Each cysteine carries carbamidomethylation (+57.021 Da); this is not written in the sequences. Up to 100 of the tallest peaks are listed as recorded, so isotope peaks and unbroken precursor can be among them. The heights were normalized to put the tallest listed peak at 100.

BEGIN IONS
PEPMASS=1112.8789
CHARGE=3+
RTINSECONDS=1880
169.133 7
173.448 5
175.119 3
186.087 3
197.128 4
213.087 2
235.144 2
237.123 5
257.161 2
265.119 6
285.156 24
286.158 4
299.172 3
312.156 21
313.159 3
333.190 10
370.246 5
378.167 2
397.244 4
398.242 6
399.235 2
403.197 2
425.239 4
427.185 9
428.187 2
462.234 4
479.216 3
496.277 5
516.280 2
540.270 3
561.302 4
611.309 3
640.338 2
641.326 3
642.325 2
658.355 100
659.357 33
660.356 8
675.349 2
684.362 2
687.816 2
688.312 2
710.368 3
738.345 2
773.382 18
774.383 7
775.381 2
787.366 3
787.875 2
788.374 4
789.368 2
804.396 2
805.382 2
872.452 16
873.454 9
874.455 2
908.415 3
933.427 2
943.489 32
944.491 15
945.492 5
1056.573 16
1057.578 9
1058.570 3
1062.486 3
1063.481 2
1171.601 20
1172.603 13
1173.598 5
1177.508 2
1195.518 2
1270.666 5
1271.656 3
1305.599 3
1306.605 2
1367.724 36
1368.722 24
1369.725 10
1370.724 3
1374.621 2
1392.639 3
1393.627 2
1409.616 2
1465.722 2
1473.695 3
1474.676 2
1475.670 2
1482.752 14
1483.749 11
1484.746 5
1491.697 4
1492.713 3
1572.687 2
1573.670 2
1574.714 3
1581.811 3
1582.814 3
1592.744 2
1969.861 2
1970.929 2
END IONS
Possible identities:
1. VGQIYNEEEKDSVTYVDPVDIAVDPVEGTR, probability 0.99
Theoretical neutral mass: 3335.6045 Da
Bonds covered: 24 of 29
Order not shown by the fragments: V1-Q3, K10-D11, P25-V26, G28-T29
Fragment ions:
* 658.355 = y6
* 1367.724 = y13
* 659.357 = y6 iso1
* 943.489 = y9
* 1368.722 = y13 iso1
* 285.156 = b3
* 312.156 = internal VDP
* 1171.601 = y11
* 773.382 = y7
* 1056.573 = y10
* 872.452 = y8
* 944.491 = y9 iso1
* 1482.752 = y14
* 1172.603 = y11 iso1
* 1483.749 = y14 iso1
* 1369.725 = y13 iso2
* 333.190 = y3
* 427.185 = internal DPVD
* 1057.578 = y10 iso1
* 873.454 = y8 iso1
* 660.356 = y6 iso2
* 169.133 = internal PV-CO
* 774.383 = y7 iso1
* 398.242 = b4
* 265.119 = internal TY
* 1173.598 = y11 iso2
* 1484.746 = y14 iso2
* 237.123 = internal TY-CO
* 370.246 = a4
* 945.492 = y9 iso2
* 1270.666 = y12
* 496.277 = internal PVDIA
* 197.128 = internal PV
* 462.234 = y4
* 561.302 = b5
* 425.239 = internal PVDI
* 286.158 = b3 iso1
* 1491.697 = b13
* 788.374 = b14-NH3^2
* 641.326 = y6-NH3
* 1305.599 = b11
* 313.159 = internal VDP iso1
* 299.172 = internal GQI
* 1392.639 = b12
* 1581.811 = y15
* 186.087 = internal GQ
* 1370.724 = y13 iso3
* 1062.486 = b9
* 1582.814 = y15 iso1
* 787.366 = b7-NH3
* 1473.695 = b13-H2O
* 479.216 = internal TYVD
* 1574.714 = b14-H2O
* 1492.713 = b13 iso1
* 175.119 = y1
* 1474.676 = b13-NH3
* 874.455 = y8 iso2
* 378.167 = internal YVD
* 688.312 = b12-NH3^2
* 804.396 = b7
* 675.349 = b6
* 257.161 = a3
* 684.362 = y13^2
* 1374.621 = b12-H2O
* 775.381 = y7 iso2
* 642.325 = y6-NH3 iso1
* 1306.605 = b11 iso1
* 933.427 = b8
* 1592.744 = b14
* 640.338 = y6-H2O
* 213.087 = internal DP
* 1063.481 = b9 iso1
* 1465.722 = y14-NH3
* 428.187 = internal DPVD iso1
* 687.816 = b12-H2O^2
* 1475.670 = b13-NH3 iso1

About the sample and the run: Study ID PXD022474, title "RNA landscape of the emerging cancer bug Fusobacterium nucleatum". The sample was prepared from Fusobacterium nucleatum subsp. nucleatum ATCC 23726. Sample conditions: strain: ATCC 23726. The protease used was trypsin. Mass spectrometer Orbitrap Fusion, fragmentation HCD.